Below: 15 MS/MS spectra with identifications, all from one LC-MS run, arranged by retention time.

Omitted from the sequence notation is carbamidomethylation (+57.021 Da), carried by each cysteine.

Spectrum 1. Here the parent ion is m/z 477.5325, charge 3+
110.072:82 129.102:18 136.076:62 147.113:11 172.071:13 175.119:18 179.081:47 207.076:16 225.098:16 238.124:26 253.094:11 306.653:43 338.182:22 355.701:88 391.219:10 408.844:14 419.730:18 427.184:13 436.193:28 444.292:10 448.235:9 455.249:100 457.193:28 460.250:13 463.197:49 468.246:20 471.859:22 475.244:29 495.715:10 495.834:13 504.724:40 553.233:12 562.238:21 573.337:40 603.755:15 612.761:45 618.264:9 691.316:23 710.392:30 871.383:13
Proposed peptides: {"(carb)-YTDHGSDHHYR": "99%"}
Identified fragments:
110.07: imm(H)
136.08: imm(Y)
175.12: y1
179.08: a1
207.08: b1
225.10: int. DH-CO
238.12: y3^2
253.09: int. DH
306.65: y4^2
338.18: y2
408.84: y10^3
427.18: y7-H2O^2
436.19: y7^2
471.86: precursor-NH3^3
475.24: y3
495.72: y8-H2O^2
504.72: y8^2
553.23: y9-H2O^2
562.24: y9^2
603.76: y10-H2O^2
612.76: y10^2
871.38: y7

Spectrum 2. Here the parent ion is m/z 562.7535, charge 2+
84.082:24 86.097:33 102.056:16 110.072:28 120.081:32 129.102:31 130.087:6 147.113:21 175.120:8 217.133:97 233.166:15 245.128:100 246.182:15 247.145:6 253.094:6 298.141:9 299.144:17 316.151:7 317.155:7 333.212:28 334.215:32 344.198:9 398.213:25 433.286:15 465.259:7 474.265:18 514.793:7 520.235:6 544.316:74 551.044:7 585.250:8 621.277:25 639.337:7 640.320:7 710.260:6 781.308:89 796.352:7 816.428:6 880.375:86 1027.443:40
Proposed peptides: {"PFVCTQCGR": "99%"}
Identified fragments:
120.08: imm(F)
175.12: y1
217.13: a2
245.13: b2
247.15: int. FV
344.20: b3
520.24: y4
621.28: y5
781.31: y6
880.38: y7
1027.44: y8

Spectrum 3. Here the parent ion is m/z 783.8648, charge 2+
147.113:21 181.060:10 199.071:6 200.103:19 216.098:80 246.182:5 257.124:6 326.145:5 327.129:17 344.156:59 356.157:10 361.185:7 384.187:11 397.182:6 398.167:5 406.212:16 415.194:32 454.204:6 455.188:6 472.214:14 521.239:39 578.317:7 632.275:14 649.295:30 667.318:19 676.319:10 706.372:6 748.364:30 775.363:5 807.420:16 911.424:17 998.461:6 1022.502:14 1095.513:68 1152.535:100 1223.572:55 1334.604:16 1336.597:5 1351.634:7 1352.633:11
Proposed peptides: {"SQQAGPSYVQN(deam)CVK": "99%"}
Identified fragments:
147.11: y1
199.07: b2-NH3
200.10: int. QA
216.10: b2
246.18: y2
257.12: int. QQ
326.15: b3-H2O
327.13: b3-NH3
344.16: b3
397.18: b4-H2O
398.17: b4-NH3
406.21: y3
415.19: b4
454.20: b5-H2O
455.19: b5-NH3
472.21: b5
521.24: y4
632.28: y5-NH3
649.30: y5
667.32: y12-H2O^2
676.32: y12^2
748.36: y6
911.42: y7
998.46: y8
1095.51: y9
1152.54: y10
1223.57: y11
1334.60: y12-NH3
1351.63: y12

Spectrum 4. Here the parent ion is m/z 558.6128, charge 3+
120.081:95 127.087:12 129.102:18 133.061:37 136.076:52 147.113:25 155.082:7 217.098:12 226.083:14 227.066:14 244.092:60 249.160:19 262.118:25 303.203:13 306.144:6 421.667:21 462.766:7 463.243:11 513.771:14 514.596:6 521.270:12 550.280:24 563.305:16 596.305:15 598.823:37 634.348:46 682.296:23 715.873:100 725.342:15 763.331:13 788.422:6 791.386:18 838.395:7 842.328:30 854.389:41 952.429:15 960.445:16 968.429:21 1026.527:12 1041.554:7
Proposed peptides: {"DQYAAVTHNIREEK": "99%"}
Identified fragments:
129.10: y1-H2O
136.08: imm(Y)
147.11: y1
226.08: b2-H2O
227.07: b2-NH3
244.09: b2
306.14: int. YAA
463.24: y7^2
513.77: y8^2
563.31: y9^2
598.82: y10^2
634.35: y11^2
715.87: y12^2
788.42: y6
1026.53: y8

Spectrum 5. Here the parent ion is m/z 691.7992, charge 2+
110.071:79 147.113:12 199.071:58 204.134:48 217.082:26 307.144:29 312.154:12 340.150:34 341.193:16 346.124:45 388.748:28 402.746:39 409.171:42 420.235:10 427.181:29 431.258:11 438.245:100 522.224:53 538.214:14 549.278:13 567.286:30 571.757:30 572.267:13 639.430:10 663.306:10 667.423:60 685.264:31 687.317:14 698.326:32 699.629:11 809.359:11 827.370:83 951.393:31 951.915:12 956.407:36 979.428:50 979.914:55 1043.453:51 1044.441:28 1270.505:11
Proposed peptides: {"(pyro)-QEVSEEMEPHGK": "99%"}
Identified fragments:
110.07: imm(H)
147.11: y1
199.07: int. SE-H2O
204.13: y2
217.08: int. SE
312.15: a3
340.15: b3
341.19: y3
346.12: int. SEE
409.17: b4-H2O
420.24: y4-H2O
427.18: b4
438.25: y4
522.22: y9^2
538.21: b5-H2O
549.28: y5-H2O
567.29: y5
571.76: y10^2
685.26: b6
698.33: y6
809.36: y7-H2O
827.37: y7
956.41: y8
1043.45: y9

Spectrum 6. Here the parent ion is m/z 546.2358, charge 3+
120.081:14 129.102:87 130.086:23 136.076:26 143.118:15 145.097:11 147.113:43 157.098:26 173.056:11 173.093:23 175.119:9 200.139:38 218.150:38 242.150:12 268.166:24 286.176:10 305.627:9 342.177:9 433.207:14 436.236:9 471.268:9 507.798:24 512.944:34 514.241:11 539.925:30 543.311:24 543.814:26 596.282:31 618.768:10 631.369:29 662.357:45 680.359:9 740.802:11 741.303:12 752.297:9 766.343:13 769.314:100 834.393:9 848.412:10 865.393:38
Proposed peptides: {"VGN(deam)EFSHLCDDSQK": "90%"}
Identified fragments:
120.08: imm(F)
129.10: a2
130.09: y1-NH3
147.11: y1
157.10: b2
173.09: y3-NH3^2
618.77: y10^2
740.80: y12^2
741.30: y12^2+i
752.30: y6
769.31: y13^2

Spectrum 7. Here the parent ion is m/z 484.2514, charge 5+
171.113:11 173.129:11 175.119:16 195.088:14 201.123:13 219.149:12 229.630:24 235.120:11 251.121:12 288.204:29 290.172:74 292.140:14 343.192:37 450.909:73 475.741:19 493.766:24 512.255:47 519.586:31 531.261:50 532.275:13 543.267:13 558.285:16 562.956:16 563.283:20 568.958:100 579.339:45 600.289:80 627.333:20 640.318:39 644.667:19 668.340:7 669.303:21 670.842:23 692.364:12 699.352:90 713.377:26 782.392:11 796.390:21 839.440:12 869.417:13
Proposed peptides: {"GPHPPGGLLGHGPQEMRGPQEIR": "99%"}
Identified fragments:
171.11: int. GL
175.12: y1
195.09: int. GH
235.12: int. PH
288.20: y2
292.14: b3
493.77: y8^2
512.26: y13^3
531.26: y14^3
543.27: b6
558.29: y9^2
568.96: y15^3
600.29: b7
644.67: y18^3
670.84: y11^2
699.35: y12^2
713.38: b8
796.39: y14^2

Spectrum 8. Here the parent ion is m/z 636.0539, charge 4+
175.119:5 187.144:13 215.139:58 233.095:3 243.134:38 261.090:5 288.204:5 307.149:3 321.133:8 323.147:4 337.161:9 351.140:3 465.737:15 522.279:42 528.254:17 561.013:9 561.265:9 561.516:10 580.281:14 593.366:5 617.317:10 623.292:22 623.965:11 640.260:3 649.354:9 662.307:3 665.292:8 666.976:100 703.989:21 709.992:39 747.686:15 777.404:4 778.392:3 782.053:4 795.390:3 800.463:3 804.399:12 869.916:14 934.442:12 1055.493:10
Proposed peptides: {"(carb)-EKLEMEMEAARHEHQVMLMR": "85%", "anything else": "15%"}
Identified fragments:
175.12: y1
215.14: int. LE-CO
233.10: int. EM-CO
243.13: int. LE
261.09: int. EM
561.01: y18^4
561.27: y18^4+i
561.52: y18^4+2i
580.28: y14^3
623.29: y15^3
649.35: y5
666.98: y16^3
709.99: y17^3
747.69: y18^3
777.40: y6
795.39: y13-H2O^2
804.40: y13^2
869.92: y14^2
934.44: y15^2

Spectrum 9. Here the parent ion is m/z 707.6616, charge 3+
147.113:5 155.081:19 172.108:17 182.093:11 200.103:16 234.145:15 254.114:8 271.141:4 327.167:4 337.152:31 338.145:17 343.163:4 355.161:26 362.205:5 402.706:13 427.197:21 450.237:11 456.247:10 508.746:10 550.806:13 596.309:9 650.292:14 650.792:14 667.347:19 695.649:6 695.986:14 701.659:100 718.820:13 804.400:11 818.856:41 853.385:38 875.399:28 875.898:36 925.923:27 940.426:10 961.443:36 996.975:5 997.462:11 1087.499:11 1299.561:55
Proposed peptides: {"QAATLAEHPDFSPCSFQSK": "99%"}
Identified fragments:
147.11: y1
172.11: a2
182.09: b2-H2O
200.10: b2
234.15: y2
254.11: b3-NH3
271.14: b3
338.15: int. AEH
355.16: b4-NH3
362.21: y3
402.71: b8-H2O^2
427.20: y7^2
508.75: b10-H2O^2
596.31: y5
650.29: y11^2
650.79: y11^2+i
667.35: b7-H2O
701.66: precursor-H2O^3
718.82: y12^2
804.40: b8-H2O
818.86: y14^2
853.39: y7
875.40: y15^2
875.90: y15^2+i
925.92: y16^2
940.43: y8
961.44: y17^2
996.98: y18^2
1087.50: y9
1299.56: y11

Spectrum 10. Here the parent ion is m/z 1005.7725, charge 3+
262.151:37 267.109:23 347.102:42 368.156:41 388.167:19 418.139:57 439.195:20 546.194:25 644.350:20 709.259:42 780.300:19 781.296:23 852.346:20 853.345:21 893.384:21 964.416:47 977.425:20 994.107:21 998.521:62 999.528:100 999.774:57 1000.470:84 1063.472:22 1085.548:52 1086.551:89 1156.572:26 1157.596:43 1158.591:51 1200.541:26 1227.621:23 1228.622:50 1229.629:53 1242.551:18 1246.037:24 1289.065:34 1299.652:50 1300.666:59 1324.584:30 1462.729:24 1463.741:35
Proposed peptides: {"(ac)-SHTASSCQELVENCAVHVAGMAQEDSR": "90%"}
Identified fragments:
262.15: y2
267.11: b2
368.16: b3
388.17: int. GMAQ
418.14: int. CQE
439.20: b4
893.38: y8
964.42: y9
999.77: precursor-H2O^3
1063.47: y10
1200.54: y11
1242.55: b11
1289.07: y23^2
1324.58: y24^2

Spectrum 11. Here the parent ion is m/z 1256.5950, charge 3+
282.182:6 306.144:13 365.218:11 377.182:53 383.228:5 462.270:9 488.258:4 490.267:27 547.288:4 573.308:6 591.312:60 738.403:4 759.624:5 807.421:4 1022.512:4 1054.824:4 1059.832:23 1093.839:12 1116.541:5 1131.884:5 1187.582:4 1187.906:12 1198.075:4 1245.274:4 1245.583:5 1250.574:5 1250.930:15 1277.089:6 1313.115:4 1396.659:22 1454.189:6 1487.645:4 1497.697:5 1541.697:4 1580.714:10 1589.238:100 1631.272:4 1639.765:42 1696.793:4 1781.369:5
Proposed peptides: {"(pyro)-QPPALTPSSNPAASAGLHSSMSSYSLEQSYLHQNAR": "90%"}
Identified fragments:
282.18: int. PAL
306.14: b3
377.18: b4
383.23: int. PALT
462.27: a5
488.26: y4
490.27: b5
573.31: b6-H2O
591.31: b6
738.40: y6
1116.54: y9
1198.08: y21^2
1245.58: y10
1250.57: precursor-H2O^3
1250.93: precursor-NH3^3
1277.09: y23^2
1396.66: y26^2
1580.71: y30-NH3^2
1589.24: y30^2
1631.27: y31-NH3^2
1639.77: y31^2

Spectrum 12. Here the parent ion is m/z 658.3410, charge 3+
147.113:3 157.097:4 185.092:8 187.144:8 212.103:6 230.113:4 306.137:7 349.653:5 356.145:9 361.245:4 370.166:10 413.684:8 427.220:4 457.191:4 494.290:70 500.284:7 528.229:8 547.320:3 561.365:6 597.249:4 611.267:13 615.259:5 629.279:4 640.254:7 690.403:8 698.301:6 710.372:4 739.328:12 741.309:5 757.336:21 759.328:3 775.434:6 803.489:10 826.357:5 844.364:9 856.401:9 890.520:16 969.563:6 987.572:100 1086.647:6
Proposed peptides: {"(carb)-SPEETATQVPSLESLTLK": "99%"}
Identified fragments:
147.11: y1
157.10: int. PS-CO
185.09: int. PS
212.10: int. TQ-H2O
230.11: int. TQ
356.15: int. PEE
361.25: y3
427.22: int. PSLE
457.19: int. PEET
494.29: y9^2
528.23: int. PEETA
561.37: y5
629.28: int. PEETAT
640.25: b6-H2O
690.40: y6
741.31: b7-H2O
803.49: y7
890.52: y8
969.56: y9-H2O
987.57: y9
1086.65: y10

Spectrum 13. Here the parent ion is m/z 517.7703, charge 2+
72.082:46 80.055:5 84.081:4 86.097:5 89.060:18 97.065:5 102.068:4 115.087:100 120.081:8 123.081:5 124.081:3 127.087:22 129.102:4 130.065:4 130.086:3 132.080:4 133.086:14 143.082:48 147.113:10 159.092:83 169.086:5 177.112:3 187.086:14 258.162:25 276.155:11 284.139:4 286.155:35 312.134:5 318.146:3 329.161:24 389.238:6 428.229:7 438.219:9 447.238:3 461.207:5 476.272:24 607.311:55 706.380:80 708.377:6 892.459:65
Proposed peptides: {"(carb)-VWVMSLEK": "99%"}
Identified fragments:
72.08: imm(V)
84.08: imm(K-NH3)
86.10: imm(L/I)
115.09: a1
129.10: y1-H2O
130.09: y1-NH3
143.08: b1
147.11: y1
159.09: imm(W)
258.16: int. WV-CO
276.16: y2
286.16: int. WV
318.15: int. VMS
329.16: b2
389.24: y3
428.23: b3
438.22: y7-NH3^2
461.21: int. MSLE
476.27: y4
607.31: y5
706.38: y6
892.46: y7

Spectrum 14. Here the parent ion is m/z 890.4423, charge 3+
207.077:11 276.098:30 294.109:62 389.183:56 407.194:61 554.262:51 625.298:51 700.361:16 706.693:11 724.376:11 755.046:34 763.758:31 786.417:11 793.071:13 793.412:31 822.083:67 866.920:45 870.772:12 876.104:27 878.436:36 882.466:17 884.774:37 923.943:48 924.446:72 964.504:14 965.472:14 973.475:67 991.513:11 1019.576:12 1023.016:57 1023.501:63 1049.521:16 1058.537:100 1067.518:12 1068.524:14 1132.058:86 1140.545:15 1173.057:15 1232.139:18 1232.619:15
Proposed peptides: {"(carb)-YSLFAVVNHQGTLESGHYTSFIR": "90%"}
Identified fragments:
207.08: b1
276.10: b2-H2O
294.11: b2
389.18: b3-H2O
407.19: b3
554.26: b4
625.30: b5
724.38: b6
755.05: y20^3
786.42: y6
866.92: y15^2
884.77: precursor-NH3^3
923.94: y16^2
924.45: y16^2+i
973.48: y17^2
1023.02: y18^2
1049.52: y9-H2O
1058.54: y19^2
1067.52: y9
1068.52: y9+i
1132.06: y20^2
1232.14: y22^2

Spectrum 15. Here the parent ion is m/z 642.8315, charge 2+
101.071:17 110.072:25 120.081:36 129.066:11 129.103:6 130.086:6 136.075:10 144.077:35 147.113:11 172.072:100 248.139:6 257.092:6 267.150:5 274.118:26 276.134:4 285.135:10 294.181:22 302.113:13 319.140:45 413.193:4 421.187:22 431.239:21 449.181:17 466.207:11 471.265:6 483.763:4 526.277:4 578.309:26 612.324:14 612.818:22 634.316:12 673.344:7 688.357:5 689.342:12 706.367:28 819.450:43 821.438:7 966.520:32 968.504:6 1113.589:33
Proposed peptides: {"(carb)-QFFLQFHFK": "99%"}
Identified fragments:
101.07: imm(Q)
110.07: imm(H)
120.08: imm(F)
129.10: y1-H2O
130.09: y1-NH3
144.08: a1
147.11: y1
172.07: b1
248.14: int. QF-CO
276.13: int. QF
285.14: int. FH
294.18: y2
302.11: b2-NH3
319.14: b2
413.19: int. QFH
431.24: y3
449.18: b3-NH3
466.21: b3
483.76: y7^2
526.28: int. LQFH
578.31: y4
634.32: precursor-NH3^2
689.34: b5-H2O
706.37: y5
819.45: y6
966.52: y7
1113.59: y8

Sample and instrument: Material from Homo sapiens was analysed. Recorded for this sample: strain: U2OS; extract: His10-SUMO-2 conjugate purification (denaturing). Protein digestion was performed with trypsin. The fragments were produced by HCD.